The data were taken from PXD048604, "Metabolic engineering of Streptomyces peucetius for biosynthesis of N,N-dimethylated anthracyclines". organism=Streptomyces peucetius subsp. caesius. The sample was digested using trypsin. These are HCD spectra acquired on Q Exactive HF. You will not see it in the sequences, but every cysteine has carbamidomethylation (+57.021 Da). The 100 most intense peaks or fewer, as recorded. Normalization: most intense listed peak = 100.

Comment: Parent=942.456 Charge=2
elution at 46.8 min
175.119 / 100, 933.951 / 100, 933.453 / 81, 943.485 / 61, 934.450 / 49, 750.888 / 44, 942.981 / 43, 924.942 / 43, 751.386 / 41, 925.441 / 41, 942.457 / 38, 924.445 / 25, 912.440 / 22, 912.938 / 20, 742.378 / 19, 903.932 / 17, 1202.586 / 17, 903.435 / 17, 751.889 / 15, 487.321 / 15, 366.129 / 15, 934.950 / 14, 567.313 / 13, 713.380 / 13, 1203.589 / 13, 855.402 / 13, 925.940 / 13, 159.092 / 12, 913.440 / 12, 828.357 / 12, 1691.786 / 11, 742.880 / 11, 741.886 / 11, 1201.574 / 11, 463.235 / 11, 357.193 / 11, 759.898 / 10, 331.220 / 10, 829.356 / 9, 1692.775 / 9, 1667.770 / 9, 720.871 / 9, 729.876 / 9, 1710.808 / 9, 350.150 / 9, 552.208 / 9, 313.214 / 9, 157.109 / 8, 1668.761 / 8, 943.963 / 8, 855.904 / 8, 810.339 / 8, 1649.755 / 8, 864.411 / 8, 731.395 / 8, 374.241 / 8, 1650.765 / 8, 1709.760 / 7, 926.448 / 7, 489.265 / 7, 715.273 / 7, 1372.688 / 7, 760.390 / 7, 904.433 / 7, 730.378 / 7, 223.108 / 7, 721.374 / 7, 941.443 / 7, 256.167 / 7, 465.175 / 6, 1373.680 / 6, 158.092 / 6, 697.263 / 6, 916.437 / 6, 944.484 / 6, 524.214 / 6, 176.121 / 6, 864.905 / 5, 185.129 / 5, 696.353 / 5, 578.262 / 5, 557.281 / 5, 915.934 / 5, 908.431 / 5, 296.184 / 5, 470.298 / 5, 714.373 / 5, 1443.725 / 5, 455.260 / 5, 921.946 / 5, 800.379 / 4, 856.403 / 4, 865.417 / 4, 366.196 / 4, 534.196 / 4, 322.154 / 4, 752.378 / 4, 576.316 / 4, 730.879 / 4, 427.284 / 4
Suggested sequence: SYDWYLLPDEDRRR [99%]
Mods: none
Matched intensity: 52%
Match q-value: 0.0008
Organism: Streptomyces peucetius
Neutral mass: 1882.897 Da
Order taken from the database: S1-D3, L7-D9, E10-D11
Fragment assignments:
ion	m/z
y1-18	157.109
y1-17	158.092
imm. W	159.092
y1	175.119
y1 isotope	176.121
a2	223.108
internal WY-28	322.154
y2	331.220
internal WY	350.150
b3	366.129
y7-18^2+	463.235
internal YDW	465.175
y3-17	470.298
y3	487.321
a4	524.214
b4-18	534.196
b4	552.208
internal EDRR	557.281
y9-18^2+	576.316
internal DWYL	578.262
b5-18	697.263
y5-18	713.380
y5-17	714.373
b5	715.273
y5	731.395
y11-18^2+	750.888
y11-18^2+ isotope	751.386
y11-18^2+ 2nd isotope	751.889
y11^2+	759.898
b6-18	810.339
b6	828.357
b6 isotope	829.356
b13^2+	855.402
b13^2+ isotope	855.904
b13^2+ 2nd isotope	856.403
p-18^2+	933.453
p-18^2+ isotope	933.951
p-18^2+ 2nd isotope	934.450
p-18^2+ 3rd isotope	934.950
p^2+	942.457
b13-18	1691.786